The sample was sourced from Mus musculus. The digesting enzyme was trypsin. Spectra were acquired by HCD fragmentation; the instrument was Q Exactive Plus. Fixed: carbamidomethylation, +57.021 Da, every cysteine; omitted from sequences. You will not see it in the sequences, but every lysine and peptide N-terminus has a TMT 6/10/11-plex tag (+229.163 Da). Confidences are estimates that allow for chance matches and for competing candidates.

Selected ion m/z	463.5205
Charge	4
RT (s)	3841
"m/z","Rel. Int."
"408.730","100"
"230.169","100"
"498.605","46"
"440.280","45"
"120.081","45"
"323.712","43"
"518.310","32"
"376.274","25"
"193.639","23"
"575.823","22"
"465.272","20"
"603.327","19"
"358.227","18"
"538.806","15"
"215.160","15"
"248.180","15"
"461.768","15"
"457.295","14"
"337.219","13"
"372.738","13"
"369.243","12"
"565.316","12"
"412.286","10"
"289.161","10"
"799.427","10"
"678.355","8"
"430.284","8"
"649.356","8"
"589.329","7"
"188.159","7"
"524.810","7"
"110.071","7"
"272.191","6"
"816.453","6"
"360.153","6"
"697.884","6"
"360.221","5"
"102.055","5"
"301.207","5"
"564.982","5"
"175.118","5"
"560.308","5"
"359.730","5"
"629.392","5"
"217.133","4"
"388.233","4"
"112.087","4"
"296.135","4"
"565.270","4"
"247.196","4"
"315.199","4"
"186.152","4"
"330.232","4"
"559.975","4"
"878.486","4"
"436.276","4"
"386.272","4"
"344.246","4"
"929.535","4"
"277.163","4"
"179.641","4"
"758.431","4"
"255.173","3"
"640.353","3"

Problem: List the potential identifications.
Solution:
  RAPFDLFENRK (99%)

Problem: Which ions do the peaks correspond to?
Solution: 376.274 (y1), 323.712 (y3^2), 388.233 (y4^2), 461.768 (y5^2), 518.310 (y6^2), 575.823 (y7^2), 649.356 (y8^2), 697.884 (y9^2), 386.272 (b1), 193.639 (b1^2), 816.453 (b5), 408.730 (b5^2), 929.535 (b6), 465.272 (b6^2), 538.806 (b7^2), 603.327 (b8^2), 629.392 (y3-NH3), 315.199 (y3-NH3^2), 758.431 (y4-NH3), 640.353 (y8-H2O^2), 440.280 (b2-NH3), 799.427 (b5-NH3), 360.153 (int PFD), 102.055 (imm(E)), 112.087 (imm(R-NH3)), 120.081 (imm(F)), 230.169 (whole tag)